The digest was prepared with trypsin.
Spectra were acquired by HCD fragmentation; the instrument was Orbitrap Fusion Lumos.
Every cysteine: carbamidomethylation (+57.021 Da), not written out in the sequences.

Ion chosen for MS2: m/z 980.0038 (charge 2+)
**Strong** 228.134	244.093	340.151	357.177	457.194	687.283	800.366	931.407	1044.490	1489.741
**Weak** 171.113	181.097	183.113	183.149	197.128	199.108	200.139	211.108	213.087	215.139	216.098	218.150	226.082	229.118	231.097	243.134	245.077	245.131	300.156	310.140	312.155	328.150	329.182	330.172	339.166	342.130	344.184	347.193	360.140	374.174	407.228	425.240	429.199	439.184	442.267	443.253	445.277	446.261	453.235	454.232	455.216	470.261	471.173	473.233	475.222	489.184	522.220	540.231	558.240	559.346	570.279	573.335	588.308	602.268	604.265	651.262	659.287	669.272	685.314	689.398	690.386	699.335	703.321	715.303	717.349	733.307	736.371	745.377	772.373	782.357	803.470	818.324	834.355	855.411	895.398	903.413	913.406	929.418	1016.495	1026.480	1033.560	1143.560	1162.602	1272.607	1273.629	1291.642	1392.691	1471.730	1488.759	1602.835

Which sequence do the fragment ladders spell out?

The precursor ion at m/z 980.0038 carries charge 2+, so its neutral mass is 1957.993 Da.

y ladder as read from the C-terminus, with water plus a proton (19.018) as the base:
y2 218.150: +199.132 = a mass that would fit A + K
y3 347.193: +129.043 = a gap consistent with E
y4 446.261: +99.068 = V
y5 559.346: +113.085 = L/I
y6 690.386: +131.040 = M
y7 803.470: +113.084 = L/I
y9 1033.560: +230.090 = a mass that would fit E + T, or M + V
y10 1162.602: +129.042 = E
y11 1291.642: +129.040 = E
y12 1392.691: +101.049 = T
y13 1489.741: +97.050 = P
y14 1602.835: +113.094 = L/I
How far from the last y ion to MH+? 356.17 = a gap, not read here

b series read N-terminus first; origin at a proton (1.007):
b2 228.134: +227.127 = a mass that would fit A + R, or L/I + N, or Q + V
b3 357.177: +129.043 = E
b4 470.261: +113.084 = L/I

Combined: (227.127 Da)ELPTEE(230.090 Da)LMLV(129.043 Da)(199.132 Da). These steps give only the mass of each gap. L is written for L/I.

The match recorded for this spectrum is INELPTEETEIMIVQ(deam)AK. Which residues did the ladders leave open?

IN accounts for the 227.127 gap (calc. 227.127).
TE accounts for the 230.090 gap (calc. 230.090).
Q(deam) accounts for the 129.043 gap (calc. 129.043).
AK accounts for the 199.132 gap (calc. 199.132).
The peptide's calculated mass is 1957.992 Da.

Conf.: almost certain
What each peak is:
- 171.113: int(PT-CO)
- 181.097: int(PT-H2O)
- 199.108: int(PT)
- 200.139: a2+
- 211.108: b2-NH3+
- 213.087: int(TE-H2O)
- 215.139: int(EL-CO)
- 216.098: int(NE-CO)
- 218.150: y2+
- 226.082: int(NE-H2O)
- 228.134: b2+
- 229.118: int(VQ(deam))
- 231.097: int(TE)
- 243.134: int(EL)
- 244.093: int(NE)
- 245.131: int(IM)
- 300.156: int(VQ(deam)A)
- 310.140: int(PTE-H2O)
- 328.150: int(PTE)
- 329.182: a3+
- 339.166: b3-H2O+
- 340.151: b3-NH3+
- 342.130: int(TEE-H2O)
- 344.184: int(TEI)
- 347.193: y3+
- 357.177: b3+
- 360.140: int(TEE)
- 374.174: int(EIM)
- 442.267: a4+
- 446.261: y4+
- 453.235: b4-NH3+
- 454.232: int(NELP)
- 457.194: int(PTEE)
- 470.261: b4+
- 475.222: int(TEIM)
- 489.184: int(EETE)
- 558.240: int(PTEET)
- 559.346: y5+
- 687.283: int(PTEETE)
- 690.386: y6+
- 736.371: y13-H2O++
- 745.377: y13++
- 803.470: y7+
- 1033.560: y9+
- 1162.602: y10+
- 1273.629: y11-H2O+
- 1291.642: y11+
- 1392.691: y12+
- 1471.730: y13-H2O+
- 1489.741: y13+
- 1602.835: y14+